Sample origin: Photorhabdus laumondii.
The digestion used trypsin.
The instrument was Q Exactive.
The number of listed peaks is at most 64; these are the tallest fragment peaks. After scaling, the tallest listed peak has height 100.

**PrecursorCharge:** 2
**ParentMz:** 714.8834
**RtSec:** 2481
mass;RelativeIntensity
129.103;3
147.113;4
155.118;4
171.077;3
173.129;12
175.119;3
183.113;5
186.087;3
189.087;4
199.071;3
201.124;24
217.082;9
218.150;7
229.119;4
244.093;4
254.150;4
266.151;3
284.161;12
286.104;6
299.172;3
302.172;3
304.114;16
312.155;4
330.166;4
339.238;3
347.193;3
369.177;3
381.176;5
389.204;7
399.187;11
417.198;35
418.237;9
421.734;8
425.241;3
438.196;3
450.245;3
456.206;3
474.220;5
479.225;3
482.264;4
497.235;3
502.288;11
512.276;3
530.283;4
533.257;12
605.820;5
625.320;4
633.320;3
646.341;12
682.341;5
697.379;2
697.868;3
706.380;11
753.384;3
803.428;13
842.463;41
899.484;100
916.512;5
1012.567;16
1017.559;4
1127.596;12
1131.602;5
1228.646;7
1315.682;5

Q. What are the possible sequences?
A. LSTDIGPVIDAEAK, probability 0.99

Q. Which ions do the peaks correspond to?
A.
- y1-18, 129.103
- y1, 147.113
- int. ST-18, 171.077
- a2, 173.129
- b2-18, 183.113
- int. ST, 189.087
- int. TD-18, 199.071
- b2, 201.124
- int. TD, 217.082
- y2, 218.150
- int. DI, 229.119
- int. GPV, 254.150
- b3-18, 284.161
- int. STD-18, 286.104
- b3, 302.172
- int. STD, 304.114
- y3-17, 330.166
- y3, 347.193
- a4, 389.204
- b4-18, 399.187
- b4, 417.198
- y8(2+), 421.734
- int. PVID, 425.241
- y9(2+), 450.245
- a5, 502.288
- b5-18, 512.276
- b5, 530.283
- y5, 533.257
- y12-18(2+), 605.820
- int. PVIDAE, 625.320
- y6, 646.341
- y8, 842.463
- y9, 899.484
- y10, 1012.567
- y11, 1127.596
- y12, 1228.646
- y13, 1315.682
Probably co-isolated: QGLNTLGIETVER [z=2] - y1 175.119, b2 186.087, b3 299.172, y5 633.320, y7 803.428, y8 916.512, y9 1017.559, y10 1131.602